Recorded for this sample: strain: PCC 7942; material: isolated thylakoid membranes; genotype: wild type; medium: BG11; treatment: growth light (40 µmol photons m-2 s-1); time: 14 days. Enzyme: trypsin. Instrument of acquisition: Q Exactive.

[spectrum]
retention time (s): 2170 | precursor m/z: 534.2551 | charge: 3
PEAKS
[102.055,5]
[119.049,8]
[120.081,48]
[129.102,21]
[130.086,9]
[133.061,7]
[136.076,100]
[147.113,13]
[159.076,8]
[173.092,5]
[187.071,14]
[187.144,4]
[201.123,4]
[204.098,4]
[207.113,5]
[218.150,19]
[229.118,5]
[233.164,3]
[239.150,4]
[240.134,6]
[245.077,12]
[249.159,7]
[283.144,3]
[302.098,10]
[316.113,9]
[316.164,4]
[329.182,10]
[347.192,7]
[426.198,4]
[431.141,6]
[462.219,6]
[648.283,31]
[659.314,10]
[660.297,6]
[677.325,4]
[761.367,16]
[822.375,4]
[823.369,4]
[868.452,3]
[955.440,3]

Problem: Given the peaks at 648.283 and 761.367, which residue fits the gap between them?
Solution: Peak-to-peak difference 113.084; matches leucine or isoleucine (L/I), residue mass 113.084.

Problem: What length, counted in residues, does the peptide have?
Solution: A total of 14 residues.

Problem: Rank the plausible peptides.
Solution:
1) QKGESFYLDADEAK (confidence 99%)

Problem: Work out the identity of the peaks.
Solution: 102.06 (Imm-E); 120.08 (b2-H2O(2+)); 129.10 (y1-H2O); 130.09 (y1-NH3); 136.08 (Imm-Y); 147.11 (y1); 159.08 (GE-CO internal); 187.07 (GE internal); 201.12 (y2-NH3); 218.15 (y2); 229.12 (LD internal); 239.15 (b2-H2O); 240.13 (b2-NH3); 245.08 (DE internal); 302.10 (DAD internal); 316.11 (ADE internal); 329.18 (y3-H2O); 347.19 (y3); 426.20 (b4-NH3); 431.14 (DADE internal); 462.22 (y4); 648.28 (y6); 659.31 (b6-H2O); 660.30 (b6-NH3); 677.33 (b6); 761.37 (y7); 822.38 (b7-H2O); 823.37 (b7-NH3)